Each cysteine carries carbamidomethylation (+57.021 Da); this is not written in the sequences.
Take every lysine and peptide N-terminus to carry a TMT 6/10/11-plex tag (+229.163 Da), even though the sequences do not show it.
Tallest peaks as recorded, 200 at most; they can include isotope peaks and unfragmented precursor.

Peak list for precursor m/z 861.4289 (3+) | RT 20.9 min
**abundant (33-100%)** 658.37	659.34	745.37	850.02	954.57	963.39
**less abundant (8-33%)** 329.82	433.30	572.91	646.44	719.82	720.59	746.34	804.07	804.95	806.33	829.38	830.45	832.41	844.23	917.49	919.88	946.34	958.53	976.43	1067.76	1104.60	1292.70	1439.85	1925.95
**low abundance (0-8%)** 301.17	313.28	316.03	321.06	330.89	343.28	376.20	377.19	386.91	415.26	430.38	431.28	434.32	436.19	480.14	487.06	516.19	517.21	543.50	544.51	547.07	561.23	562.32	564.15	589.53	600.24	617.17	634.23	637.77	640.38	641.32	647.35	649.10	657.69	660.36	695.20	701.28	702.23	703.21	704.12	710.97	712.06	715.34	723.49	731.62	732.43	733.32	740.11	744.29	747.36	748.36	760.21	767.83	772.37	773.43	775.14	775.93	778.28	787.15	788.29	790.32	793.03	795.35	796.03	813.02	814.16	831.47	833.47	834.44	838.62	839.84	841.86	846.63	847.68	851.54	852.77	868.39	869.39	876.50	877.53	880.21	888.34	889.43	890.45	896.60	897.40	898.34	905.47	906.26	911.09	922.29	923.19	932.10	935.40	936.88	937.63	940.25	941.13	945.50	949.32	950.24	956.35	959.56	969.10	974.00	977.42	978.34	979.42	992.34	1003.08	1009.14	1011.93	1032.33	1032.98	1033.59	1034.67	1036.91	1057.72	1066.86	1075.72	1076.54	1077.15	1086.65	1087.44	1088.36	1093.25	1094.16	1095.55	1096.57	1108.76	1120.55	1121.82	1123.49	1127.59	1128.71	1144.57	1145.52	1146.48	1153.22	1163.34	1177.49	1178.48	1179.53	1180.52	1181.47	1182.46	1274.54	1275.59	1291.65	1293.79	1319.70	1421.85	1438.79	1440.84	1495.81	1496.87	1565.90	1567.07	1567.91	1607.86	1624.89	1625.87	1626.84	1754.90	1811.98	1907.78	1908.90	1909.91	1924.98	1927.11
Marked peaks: y4++ at 329.82; b1 at 343.28; y1 at 376.20; y1 iso1 at 377.19; b2 at 430.38; y2 at 433.30; y2 iso1 at 434.32; y3 at 561.23; y3 iso1 at 562.32; y9++ at 572.91; y4-H2O at 640.38; y4 at 658.37; y4 iso1 at 659.34; b13++ at 719.82; b5 at 745.37; b5 iso1 at 746.34; b14++ at 748.36; y5 at 772.37; y5 iso1 at 773.43; y14++ or b15-H2O++ at 804.07; y6 at 829.38; y6 iso1 at 830.45; b6 at 832.41; b6 iso1 at 833.47; b7 at 889.43; b7 iso1 at 890.45; y17++ at 919.88; y7 at 958.53; y7 iso1 at 959.56; b18++ at 963.39; b8 at 976.43; b8 iso1 at 977.42; y9 at 1144.57; b11 at 1177.49; b11 iso1 at 1178.48; b13 at 1438.79
Proposed peptides:
#1 LSSEVSGSGSGNFGEEGNPQGK (0.99)
Formula: C102[13C]8H174N28[15N]2O41
Share of listed intensity explained: 45%
Cleavages seen: 16 of 21
Source protein: Insulin receptor substrate 4 (IRS4, O14654)
Neutral mass: 2581.265 Da

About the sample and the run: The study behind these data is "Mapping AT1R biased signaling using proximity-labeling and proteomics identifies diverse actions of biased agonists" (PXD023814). Biological source: Homo sapiens. Sample conditions: material: cells (streptavidin-enriched proximity-labeled proteins); genotype: doxycycline-inducible AT1R-APEX overexpression; extract: biotin-streptavidin enrichment; method: TMT multiplexed labeling, Orbitrap. The digestion used trypsin. Note that fragmentation was by CID. The fragment scans are low resolution (about ±0.5 m/z).